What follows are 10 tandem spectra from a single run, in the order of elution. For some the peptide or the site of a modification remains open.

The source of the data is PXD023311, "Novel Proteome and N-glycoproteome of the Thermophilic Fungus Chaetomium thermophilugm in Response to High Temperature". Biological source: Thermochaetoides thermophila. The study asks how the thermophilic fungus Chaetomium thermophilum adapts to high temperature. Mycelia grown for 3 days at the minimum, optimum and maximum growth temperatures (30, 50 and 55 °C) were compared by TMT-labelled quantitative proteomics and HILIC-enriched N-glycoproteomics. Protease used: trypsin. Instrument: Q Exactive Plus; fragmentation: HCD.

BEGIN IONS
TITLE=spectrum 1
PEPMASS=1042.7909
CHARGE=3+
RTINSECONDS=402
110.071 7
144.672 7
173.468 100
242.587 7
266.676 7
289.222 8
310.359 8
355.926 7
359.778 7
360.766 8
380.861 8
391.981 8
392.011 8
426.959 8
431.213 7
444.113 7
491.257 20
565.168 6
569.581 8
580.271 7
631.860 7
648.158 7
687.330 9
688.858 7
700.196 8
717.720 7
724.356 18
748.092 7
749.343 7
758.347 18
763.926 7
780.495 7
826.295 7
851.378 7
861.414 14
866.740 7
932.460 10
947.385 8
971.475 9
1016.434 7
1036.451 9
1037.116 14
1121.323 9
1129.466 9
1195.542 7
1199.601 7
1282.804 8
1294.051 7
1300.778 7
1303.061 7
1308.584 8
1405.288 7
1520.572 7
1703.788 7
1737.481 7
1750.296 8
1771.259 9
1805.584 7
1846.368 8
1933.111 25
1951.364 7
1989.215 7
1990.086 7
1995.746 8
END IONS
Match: (tmt)-QNHDHASGTSHNADDNASNTNTN(deam)TNTR isolated at M+2
Posterior probability: 65%
Runners-up: (tmt)-QNHDHASGTSHNADDNASN(deam)TNTNTNTR isolated at M+2 (prob. 10%); (tmt)-QNHDHASGTSHNADDNASNTN(deam)TNTNTR isolated at M+2 (prob. 10%)
Measured neutral mass: 3125.351 Da (M+2 peak)
Matched peaks for the first candidate:
- y4, 491.257
- b4, 724.356
- b12++, 758.347
- b5, 861.414
- b6, 932.460
- y12, 1308.584
- b14++, 851.378
- b9-H2O++, 580.271
- Imm-H, 110.071
- b5++, 431.213
- b12-H2O++, 749.343

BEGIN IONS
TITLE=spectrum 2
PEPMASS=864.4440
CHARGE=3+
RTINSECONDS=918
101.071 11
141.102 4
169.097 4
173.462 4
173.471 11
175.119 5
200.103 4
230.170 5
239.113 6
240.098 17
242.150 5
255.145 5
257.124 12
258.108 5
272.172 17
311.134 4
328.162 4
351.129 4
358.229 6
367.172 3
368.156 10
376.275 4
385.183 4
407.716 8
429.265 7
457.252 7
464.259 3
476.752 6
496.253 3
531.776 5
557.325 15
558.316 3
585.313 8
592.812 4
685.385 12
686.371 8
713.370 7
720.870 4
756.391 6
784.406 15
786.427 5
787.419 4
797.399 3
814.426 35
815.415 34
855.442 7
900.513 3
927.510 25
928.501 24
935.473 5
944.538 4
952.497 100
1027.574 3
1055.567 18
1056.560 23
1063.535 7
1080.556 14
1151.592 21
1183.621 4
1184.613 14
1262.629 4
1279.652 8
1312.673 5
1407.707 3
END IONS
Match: (tmt)-QAQQELQQ(deam)QQAQPAAQQGQPR
Posterior probability: 60%
Runners-up: (tmt)-QAQQELQ(deam)QQQAQPAAQQGQPR (prob. 40%)
The doubt is over which residue is modified.
Measured neutral mass: 2590.310 Da
Matched peaks for the first candidate:
- y9, 952.497
- b5, 814.426
- b6, 927.510
- y11, 1151.592
- b7, 1055.567
- y2, 272.172
- internal QE-H2O, 240.098
- b3, 557.325
- y7, 784.406
- y10, 1080.556
- b8, 1184.613
- internal QQ, 257.124
- b4, 685.385
- Imm-Q, 101.071
- y5, 585.313
- y12, 1279.652
- y10-NH3, 1063.535
- y4, 457.252
- b2, 429.265
- y6, 713.370
- y8, 855.442
- y9++, 476.752
- b1, 358.229
- y9-NH3, 935.473
- whole tag, 230.170
- b9, 1312.673
- internal QE, 258.108
- y2-NH3, 255.145
- internal LQ, 242.150
- a5, 786.427
- y1, 175.119
- y12-NH3, 1262.629
- internal AQ, 200.103
- internal PA, 169.097
- internal AQQ, 328.162
- internal PA-CO, 141.102
- internal AQQG, 385.183
- internal PAAQQ, 496.253
- a7, 1027.574
- b5-NH3, 797.399
- y13, 1407.707

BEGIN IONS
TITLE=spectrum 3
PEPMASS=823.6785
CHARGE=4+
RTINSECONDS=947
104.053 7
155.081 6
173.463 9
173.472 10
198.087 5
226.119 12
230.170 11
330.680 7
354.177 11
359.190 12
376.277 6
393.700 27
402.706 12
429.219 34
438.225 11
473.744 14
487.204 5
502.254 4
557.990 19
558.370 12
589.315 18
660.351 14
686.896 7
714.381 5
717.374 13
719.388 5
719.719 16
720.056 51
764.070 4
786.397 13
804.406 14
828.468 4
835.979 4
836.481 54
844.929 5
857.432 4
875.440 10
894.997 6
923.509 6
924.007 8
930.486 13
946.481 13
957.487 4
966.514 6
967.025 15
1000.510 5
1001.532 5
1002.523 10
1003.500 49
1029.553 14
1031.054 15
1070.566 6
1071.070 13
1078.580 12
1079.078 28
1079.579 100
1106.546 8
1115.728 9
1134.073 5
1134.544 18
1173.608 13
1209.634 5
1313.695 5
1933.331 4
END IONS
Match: (tmt)-GGSSAAGSAAGMPGASGN(deam)AQNQDK(tmt)ERPK(tmt) isolated at M+2
Posterior probability: 80%
Measured neutral mass: 3290.685 Da (M+2 peak)
Matched peaks:
- y16++ M+2, 1079.579
- y10++, 836.481
- y16+++ M+2, 720.056
- b11, 1003.500
- y16++ M+1, 1079.078
- y10+++, 557.990
- b12, 1134.544
- b5, 589.315
- y16+++ M+1, 719.719
- b8, 804.406
- b6, 660.351
- b10, 946.481
- b7, 717.374
- b8-H2O, 786.397
- y16++, 1078.580
- internal PGA, 226.119
- y5++, 558.370
- whole tag, 230.170
- b9, 875.440
- y5, 1115.728
- a12, 1106.546
- Imm-M, 104.053
- y1, 376.277
- y16+++, 719.388
- y14++, 1001.532
- b9-H2O, 857.432

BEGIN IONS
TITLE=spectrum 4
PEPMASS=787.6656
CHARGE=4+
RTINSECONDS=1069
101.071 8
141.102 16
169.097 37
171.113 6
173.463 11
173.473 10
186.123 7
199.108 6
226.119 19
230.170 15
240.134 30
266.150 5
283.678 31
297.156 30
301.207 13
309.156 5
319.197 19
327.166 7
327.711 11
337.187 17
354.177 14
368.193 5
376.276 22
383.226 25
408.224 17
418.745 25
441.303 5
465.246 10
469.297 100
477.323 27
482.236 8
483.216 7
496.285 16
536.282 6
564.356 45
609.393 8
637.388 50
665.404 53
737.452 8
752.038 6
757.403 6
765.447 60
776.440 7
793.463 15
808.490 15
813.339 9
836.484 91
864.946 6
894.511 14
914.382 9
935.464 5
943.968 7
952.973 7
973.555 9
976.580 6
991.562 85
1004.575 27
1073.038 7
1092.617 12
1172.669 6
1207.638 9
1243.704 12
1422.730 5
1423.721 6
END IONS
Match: (tmt)-APAPAQAPAPAAPQQQSEN(deam)TPTQTSTK(tmt)
Posterior probability: 70%
Runners-up: (tmt)-APAPAQAPAPAAPQQQSENTPTQTSTK(tmt) isolated at M+1 (prob. 10%); (tmt)-APAPAQAPAPAAPQ(deam)QQSENTPTQTSTK(tmt) (prob. 5%); (tmt)-APAPAQAPAPAAPQQ(deam)QSENTPTQTSTK(tmt) (prob. 5%)
Measured neutral mass: 3146.633 Da
Matched peaks for the first candidate:
- b3, 469.297
- b7, 836.484
- y7, 991.562
- b6, 765.447
- y4, 665.404
- b5, 637.388
- y3, 564.356
- internal PA, 169.097
- internal PAQ, 297.156
- internal APA, 240.134
- b9, 1004.575
- y2, 477.323
- y1, 376.276
- internal PQ, 226.119
- internal PAPAA, 408.224
- internal PAPA, 337.187
- y7++, 496.285
- internal PA-CO, 141.102
- y5, 793.463
- whole tag, 230.170
- a7, 808.490
- internal PQQ, 354.177
- y6, 894.511
- b1, 301.207
- b12, 1243.704
- y8, 1092.617
- internal PAPAQ, 465.246
- y7-H2O, 973.555
- y9, 1207.638
- internal PQQQ, 482.236
- a6, 737.452
- Imm-Q, 101.071
- a5, 609.393
- y5-NH3, 776.440
- y15++, 952.973
- y15-H2O++, 943.968
- internal PTQ, 327.166
- y11, 1423.721
- internal PAPAQA, 536.282
- a9, 976.580
- b11, 1172.669
- internal TP-CO, 171.113
- internal TP, 199.108
- internal PTQ-H2O, 309.156
- a3, 441.303
- internal PAP, 266.150
- internal APAQ, 368.193

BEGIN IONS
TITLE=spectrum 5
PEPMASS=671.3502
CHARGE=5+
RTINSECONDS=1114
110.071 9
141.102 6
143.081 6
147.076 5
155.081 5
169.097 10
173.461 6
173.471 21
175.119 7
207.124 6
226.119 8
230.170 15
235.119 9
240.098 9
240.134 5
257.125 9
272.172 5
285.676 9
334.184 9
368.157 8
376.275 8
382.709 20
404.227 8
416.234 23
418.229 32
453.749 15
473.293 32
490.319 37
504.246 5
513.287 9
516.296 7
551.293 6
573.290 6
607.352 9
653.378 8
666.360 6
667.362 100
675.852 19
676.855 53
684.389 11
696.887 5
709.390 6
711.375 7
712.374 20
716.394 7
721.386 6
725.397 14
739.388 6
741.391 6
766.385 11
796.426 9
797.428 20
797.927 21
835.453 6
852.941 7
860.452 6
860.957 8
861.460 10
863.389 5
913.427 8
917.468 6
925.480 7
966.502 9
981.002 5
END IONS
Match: (tmt)-DAPPGPAAAAAQQQQQGLAPPREEHN(deam)GGK(tmt) isolated at M+2
Posterior probability: 90%
Backbone bonds with an ion: 10 of 28; Measured neutral mass: 3351.715 Da (M+2 peak); Residues the ladder does not order: D1-A2, P4-G5, P6-A7, A8-Q15, G17-L18, P20-N26
Matched peaks:
- b5, 667.362
- y3, 490.319
- y3-NH3, 473.293
- b2, 416.234
- y10++, 675.852
- whole tag, 230.170
- y14++ M+2, 861.460
- y13++, 796.426
- b3, 513.287
- Imm-H, 110.071
- internal GPA, 226.119
- y1, 376.275
- y14++ M+1, 860.957
- y11++, 711.375
- y14++, 860.452
- b7, 835.453
- internal PAA, 240.134

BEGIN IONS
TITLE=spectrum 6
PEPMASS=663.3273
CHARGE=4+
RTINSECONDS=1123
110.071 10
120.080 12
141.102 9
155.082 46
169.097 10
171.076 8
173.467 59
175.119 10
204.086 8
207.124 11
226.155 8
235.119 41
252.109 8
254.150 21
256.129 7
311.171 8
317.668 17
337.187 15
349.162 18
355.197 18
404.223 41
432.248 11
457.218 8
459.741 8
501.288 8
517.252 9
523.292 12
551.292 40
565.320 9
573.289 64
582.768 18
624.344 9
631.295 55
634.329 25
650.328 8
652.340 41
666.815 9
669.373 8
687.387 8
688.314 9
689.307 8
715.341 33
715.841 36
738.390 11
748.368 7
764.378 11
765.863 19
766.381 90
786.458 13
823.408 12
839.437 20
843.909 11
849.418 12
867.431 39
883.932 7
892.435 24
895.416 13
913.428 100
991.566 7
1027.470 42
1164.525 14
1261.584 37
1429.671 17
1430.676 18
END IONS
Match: (tmt)-GN(deam)FTNTPGVTPAPHNPQDHFNR isolated at M+2
Posterior probability: 65%
Runners-up: (tmt)-GNFTN(deam)TPGVTPAPHNPQDHFNR isolated at M+2 (prob. 25%)
Measured neutral mass: 2649.280 Da (M+2 peak)
Matched peaks for the first candidate:
- y7, 913.428
- y4, 573.289
- y10++, 631.295
- y8, 1027.470
- y10, 1261.584
- y12++ M+1, 715.841
- y12++, 715.341
- y16++, 892.435
- internal PGV, 254.150
- y13++, 765.863
- y12 M+1, 1430.676
- y9++, 582.768
- internal TPGV, 355.197
- internal PHN, 349.162
- y12, 1429.671
- y9, 1164.525
- y7-H2O, 895.416
- Imm-F, 120.080
- y15++, 843.909
- b5, 764.378
- y1, 175.119
- Imm-H, 110.071
- y11++, 666.815
- internal PAPHN, 517.252
- y5, 688.314
- b4, 650.328
- y7++, 457.218
- internal TPG, 256.129

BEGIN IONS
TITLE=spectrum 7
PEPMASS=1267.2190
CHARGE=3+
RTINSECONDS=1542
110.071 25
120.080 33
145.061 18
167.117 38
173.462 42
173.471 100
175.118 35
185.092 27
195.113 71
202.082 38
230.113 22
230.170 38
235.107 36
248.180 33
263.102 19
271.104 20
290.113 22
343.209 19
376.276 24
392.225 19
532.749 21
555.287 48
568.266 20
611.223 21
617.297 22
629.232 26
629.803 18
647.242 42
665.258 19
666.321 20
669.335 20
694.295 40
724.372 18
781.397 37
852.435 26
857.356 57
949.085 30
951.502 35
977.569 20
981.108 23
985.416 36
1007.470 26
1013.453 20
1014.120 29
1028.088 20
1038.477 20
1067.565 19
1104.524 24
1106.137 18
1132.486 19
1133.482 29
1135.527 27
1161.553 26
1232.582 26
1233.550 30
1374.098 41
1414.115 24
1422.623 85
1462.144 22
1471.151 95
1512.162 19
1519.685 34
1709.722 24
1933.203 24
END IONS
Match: DFGGSGGSPPPPPSGAQQFGHGAPSEYTFQYSNC(cam)TGR
Posterior probability: 90%
Backbone bonds with an ion: 12 of 36; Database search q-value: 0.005; Measured neutral mass: 3798.635 Da; Residues the ladder does not order: D1-F2, G3-S8, P13-A23, P24-T28, S32-G36
Matched peaks:
- y27++, 1471.151
- y26++, 1422.623
- y7, 857.356
- b8-H2O, 647.242
- y25++, 1374.098
- y6, 694.295
- internal GGS, 202.082
- a2, 235.107
- y8, 985.416
- y1, 175.118
- y28++, 1519.685
- Imm-F, 120.080
- Imm-H, 110.071
- y26-NH3++, 1414.115
- y14, 1709.722
- y27-H2O++, 1462.144
- b8, 665.258
- b2, 263.102
- y9, 1132.486

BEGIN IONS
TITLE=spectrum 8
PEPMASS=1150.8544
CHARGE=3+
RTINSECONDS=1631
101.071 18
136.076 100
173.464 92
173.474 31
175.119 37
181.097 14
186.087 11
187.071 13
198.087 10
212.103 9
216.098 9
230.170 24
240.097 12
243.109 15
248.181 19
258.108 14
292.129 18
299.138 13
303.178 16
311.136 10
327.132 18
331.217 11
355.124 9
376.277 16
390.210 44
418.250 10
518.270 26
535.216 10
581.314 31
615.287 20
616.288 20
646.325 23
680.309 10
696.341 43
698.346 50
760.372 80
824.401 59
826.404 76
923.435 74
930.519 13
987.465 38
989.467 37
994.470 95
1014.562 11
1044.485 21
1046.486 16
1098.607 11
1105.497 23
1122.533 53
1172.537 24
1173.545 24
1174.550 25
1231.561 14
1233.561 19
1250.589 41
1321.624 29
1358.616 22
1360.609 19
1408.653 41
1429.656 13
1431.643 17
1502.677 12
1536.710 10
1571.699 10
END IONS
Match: (tmt)-TSYN(deam)QYGQGEAASYYQSAQQAYNQQSQR isolated at M+1
Posterior probability: 90%
Backbone bonds with an ion: 23 of 27; Measured neutral mass: 3449.541 Da (M+1 peak); Residues the ladder does not order: G9-E10, A12-Y15
Matched peaks:
- Imm-Y, 136.076
- y8, 994.470
- y6, 760.372
- y7, 923.435
- b5, 824.401
- y9, 1122.533
- y3, 390.210
- b4, 696.341
- y10, 1250.589
- y12, 1408.653
- b6, 987.465
- y1, 175.119
- b3, 581.314
- y11, 1321.624
- y4, 518.270
- b8 M+2, 1174.550
- b8 M+1, 1173.545
- whole tag, 230.170
- b8, 1172.537
- y5, 646.325
- y9-NH3, 1105.497
- b10, 1358.616
- b7, 1044.485
- y10-NH3, 1233.561
- internal YY, 327.132
- internal QY, 292.129
- Imm-Q, 101.071
- y18++, 1046.486
- y2, 303.178
- internal NQ, 243.109
- internal GEA, 258.108
- b11, 1429.656
- internal GE, 187.071
- internal YY-CO, 299.138
- internal GEA-H2O, 240.097
- b1, 331.217
- internal GQ, 186.087
- y13, 1536.710
- b2, 418.250
- internal QS-H2O, 198.087
- internal QS, 216.098

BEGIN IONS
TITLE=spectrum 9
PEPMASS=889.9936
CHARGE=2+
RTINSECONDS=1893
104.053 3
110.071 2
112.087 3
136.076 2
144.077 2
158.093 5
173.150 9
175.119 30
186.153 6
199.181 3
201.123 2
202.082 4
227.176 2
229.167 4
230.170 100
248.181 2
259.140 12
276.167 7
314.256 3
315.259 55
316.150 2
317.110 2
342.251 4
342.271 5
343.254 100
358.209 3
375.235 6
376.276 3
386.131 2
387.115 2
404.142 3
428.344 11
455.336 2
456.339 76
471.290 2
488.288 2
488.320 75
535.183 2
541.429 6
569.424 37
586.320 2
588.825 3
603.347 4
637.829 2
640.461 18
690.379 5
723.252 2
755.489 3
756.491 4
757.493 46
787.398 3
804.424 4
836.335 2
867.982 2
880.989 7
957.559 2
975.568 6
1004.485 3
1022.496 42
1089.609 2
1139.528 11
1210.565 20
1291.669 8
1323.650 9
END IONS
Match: (tmt)-IIIAN(deam)MSNSDLVTR isolated at M+2
Posterior probability: 90%
Backbone bonds with an ion: 12 of 13; Measured neutral mass: 1777.973 Da (M+2 peak); Residues the ladder does not order: M6-S7
Matched peaks:
- whole tag, 230.170
- b1, 343.254
- b2, 456.339
- y4, 488.320
- a1, 315.259
- b5 M+2, 757.493
- y9, 1022.496
- b3, 569.424
- y1, 175.119
- b4, 640.461
- y2-NH3, 259.140
- a2, 428.344
- y2, 276.167
- y3, 375.235
- a3, 541.429
- y6, 690.379
- y1-NH3, 158.093
- y5, 603.347
- b5 M+1, 756.491
- internal SN, 202.082
- y7, 804.424
- y3-NH3, 358.209
- internal SNSD, 404.142
- y7-NH3, 787.398
- b5, 755.489
- Imm-M, 104.053
- y9-H2O, 1004.485
- internal II-CO, 199.181
- Imm-R-NH3, 112.087
- internal VT, 201.123
- y5-NH3, 586.320
- internal NSD, 317.110
- internal SDL, 316.150
- y4-NH3, 471.290
- internal II, 227.176

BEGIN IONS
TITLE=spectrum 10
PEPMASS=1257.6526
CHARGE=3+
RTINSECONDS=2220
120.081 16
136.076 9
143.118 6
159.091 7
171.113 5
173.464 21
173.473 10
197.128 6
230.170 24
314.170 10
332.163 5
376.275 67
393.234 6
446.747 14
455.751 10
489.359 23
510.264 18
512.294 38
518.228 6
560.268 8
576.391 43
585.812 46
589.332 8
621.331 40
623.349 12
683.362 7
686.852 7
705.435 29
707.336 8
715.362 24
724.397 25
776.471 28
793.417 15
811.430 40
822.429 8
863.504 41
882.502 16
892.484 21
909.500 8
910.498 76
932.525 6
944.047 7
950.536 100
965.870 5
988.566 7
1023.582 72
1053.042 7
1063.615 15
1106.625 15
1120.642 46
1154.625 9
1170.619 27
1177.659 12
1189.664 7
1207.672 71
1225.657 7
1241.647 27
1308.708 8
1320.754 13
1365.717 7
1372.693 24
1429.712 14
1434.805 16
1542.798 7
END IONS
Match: (tmt)-YN(deam)LTSVLM(ox)AMGITDVFSSSANLSGISSAESLK(tmt) isolated at M+2
Posterior probability: 35%
Runners-up: (tmt)-YNLTSVLM(ox)AMGITDVFSSSANLSGISSAESLK(tmt) isolated at M+3 (prob. 30%); (tmt)-YNLTSVLMAM(ox)GITDVFSSSANLSGISSAESLK(tmt) isolated at M+3 (prob. 15%); (tmt)-YNLTSVLM(ox)AMGITDVFSSSAN(deam)LSGISSAESLK(tmt) isolated at M+2 (prob. 5%)
Measured neutral mass: 3769.936 Da (M+2 peak)
Matched peaks for the first candidate:
- y7, 950.536
- y10, 1207.672
- y1, 376.275
- y9, 1120.642
- y3, 576.391
- y6, 863.504
- y4, 705.435
- y5, 776.471
- whole tag, 230.170
- y2, 489.359
- Imm-F, 120.081
- y12, 1434.805
- y8, 1063.615
- y11, 1320.754
- Imm-Y, 136.076
- y10-H2O, 1189.664
- b1, 393.234
- y7-H2O, 932.525
- internal GI-CO, 143.118
- internal GI, 171.113
- internal LM(ox)A, 332.163